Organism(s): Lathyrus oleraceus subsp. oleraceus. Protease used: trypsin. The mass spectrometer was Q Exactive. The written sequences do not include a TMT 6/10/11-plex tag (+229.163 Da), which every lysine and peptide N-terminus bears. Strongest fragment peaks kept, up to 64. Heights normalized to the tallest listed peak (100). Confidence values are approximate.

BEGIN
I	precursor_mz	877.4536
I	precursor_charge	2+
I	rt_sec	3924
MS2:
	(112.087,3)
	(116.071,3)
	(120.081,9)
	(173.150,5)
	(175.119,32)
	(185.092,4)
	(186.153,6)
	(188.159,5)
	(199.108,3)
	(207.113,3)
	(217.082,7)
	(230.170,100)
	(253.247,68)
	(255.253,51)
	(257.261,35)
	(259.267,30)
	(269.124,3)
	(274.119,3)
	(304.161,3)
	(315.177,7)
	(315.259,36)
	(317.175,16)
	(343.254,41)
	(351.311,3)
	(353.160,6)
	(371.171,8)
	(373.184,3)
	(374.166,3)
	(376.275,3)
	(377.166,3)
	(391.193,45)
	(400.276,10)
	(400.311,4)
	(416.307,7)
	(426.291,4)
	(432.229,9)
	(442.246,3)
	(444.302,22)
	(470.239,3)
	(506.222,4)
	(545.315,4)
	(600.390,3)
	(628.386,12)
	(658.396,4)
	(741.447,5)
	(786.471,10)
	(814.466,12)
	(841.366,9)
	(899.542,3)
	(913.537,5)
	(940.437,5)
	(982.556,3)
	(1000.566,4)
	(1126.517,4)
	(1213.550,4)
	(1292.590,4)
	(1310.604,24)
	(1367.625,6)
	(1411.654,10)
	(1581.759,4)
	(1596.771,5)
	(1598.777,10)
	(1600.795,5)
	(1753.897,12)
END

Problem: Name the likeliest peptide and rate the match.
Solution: ITPSWVSFTDSER
Posterior probability: 0.99
Also possible: none found

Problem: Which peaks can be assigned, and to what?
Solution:
  112.087 imm. R-17
  120.081 imm. F
  175.119 y1
  230.170 intact tag
  304.161 y2
  315.259 a1
  343.254 b1
  353.160 int. PSW-18
  371.171 int. PSW
  373.184 y3-18
  374.166 y3-17
  391.193 y3
  416.307 a2
  426.291 b2-18
  444.302 b2
  470.239 int. PSWV
  506.222 y4
  600.390 a4
  628.386 b4
  786.471 a5
  814.466 b5
  841.366 y7
  913.537 b6
  940.437 y8
  982.556 b7-18
  1000.566 b7
  1126.517 y9
  1213.550 y10
  1292.590 y11-18
  1310.604 y11
  1411.654 y12
  1753.897 precursor

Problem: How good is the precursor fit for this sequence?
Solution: We calculate m/z 877.4516, so the error is +2.3 ppm.

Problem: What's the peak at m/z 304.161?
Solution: Ion y2 is the peak at m/z 304.161: the last 2 residues (ER), charge 1+.

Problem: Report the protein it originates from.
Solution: Luminal-binding protein 4 (KIW84_070671, A0A9D4ZUR5, Pisum sativum), residues 82 to 94.

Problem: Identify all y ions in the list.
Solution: y1, y2, y3, y4, y7, y8, y9, y10, y11 and y12.